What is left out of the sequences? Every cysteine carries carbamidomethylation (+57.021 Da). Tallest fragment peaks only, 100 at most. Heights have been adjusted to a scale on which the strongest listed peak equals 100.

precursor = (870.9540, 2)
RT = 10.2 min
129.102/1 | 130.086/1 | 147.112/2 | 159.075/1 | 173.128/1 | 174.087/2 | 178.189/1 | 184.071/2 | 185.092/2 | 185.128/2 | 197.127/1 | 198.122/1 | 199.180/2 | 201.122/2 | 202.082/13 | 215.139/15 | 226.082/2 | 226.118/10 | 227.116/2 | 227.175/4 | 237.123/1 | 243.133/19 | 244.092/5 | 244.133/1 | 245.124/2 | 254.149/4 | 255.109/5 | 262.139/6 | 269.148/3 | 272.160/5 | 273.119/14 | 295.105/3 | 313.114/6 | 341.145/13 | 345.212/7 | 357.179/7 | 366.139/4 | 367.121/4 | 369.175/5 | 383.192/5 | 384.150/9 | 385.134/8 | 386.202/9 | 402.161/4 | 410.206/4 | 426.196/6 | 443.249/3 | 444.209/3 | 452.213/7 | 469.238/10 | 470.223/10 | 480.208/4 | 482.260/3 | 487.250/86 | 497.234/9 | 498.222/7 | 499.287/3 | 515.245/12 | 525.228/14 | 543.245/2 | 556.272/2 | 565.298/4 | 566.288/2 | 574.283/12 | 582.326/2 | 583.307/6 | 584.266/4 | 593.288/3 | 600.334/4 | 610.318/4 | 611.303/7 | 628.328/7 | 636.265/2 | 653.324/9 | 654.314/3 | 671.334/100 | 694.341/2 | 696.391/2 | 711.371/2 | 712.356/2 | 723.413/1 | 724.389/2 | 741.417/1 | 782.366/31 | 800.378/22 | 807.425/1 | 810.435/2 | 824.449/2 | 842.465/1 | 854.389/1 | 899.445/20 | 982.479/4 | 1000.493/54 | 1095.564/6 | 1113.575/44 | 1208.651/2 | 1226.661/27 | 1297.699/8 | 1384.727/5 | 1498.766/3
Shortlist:
  LENSALLTVEPSPQDK, 0.99
Modified residues: none; Matched intensity: 85%; Cleavages seen: 13 of 15
Assigned peaks: 671.334: y6; 487.250: y4; 1000.493: y9; 1113.575: y10; 782.366: y7-H2O; 1226.661: y11; 800.378: y7; 899.445: y8; 243.133: b2; 215.139: a2; 273.119: internal NSA; 525.228: internal PSPQD; 341.145: internal PQD; 202.082: internal NS; 574.283: y5; 515.245: b5; 470.223: y4-NH3; 226.118: internal PQ; 469.238: y4-H2O; 386.202: internal NSAL; 497.234: b5-H2O; 653.324: y6-H2O; 1297.699: y12; 357.179: b3; 628.328: b6; 611.303: b6-NH3; 498.222: b5-NH3; 262.139: y2; 1095.564: y10-H2O; 426.196: b4-H2O; 255.109: internal NSA-H2O; 1384.727: y13; 272.160: internal SAL; 244.092: internal EN; 402.161: internal ENSA; 982.479: y9-H2O; 610.318: b6-H2O; 227.175: internal LL; 254.149: internal SAL-H2O; 600.334: a6; 444.209: b4; 1498.766: y14; 443.249: internal LTVE; 654.314: y6-NH3; 226.082: internal EN-H2O; 1208.651: y11-H2O; 201.122: internal TV; 185.128: internal AL; 556.272: y5-H2O; 724.389: b7-NH3; 199.180: internal LL-CO; 184.071: internal NS-H2O; 147.112: y1; 174.087: internal NS-CO; 824.449: b8-H2O; 185.092: internal PS; 159.075: internal SA; 129.102: y1-H2O; 198.122: internal PQ-CO; 173.128: internal TV-CO; 130.086: y1-NH3; 741.417: b7; 842.465: b8

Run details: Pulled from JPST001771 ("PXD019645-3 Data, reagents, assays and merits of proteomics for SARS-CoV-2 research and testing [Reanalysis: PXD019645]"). Recorded for this sample: material: cells. Enzyme used for proteolysis: trypsin. Instrument = Orbitrap Fusion Lumos.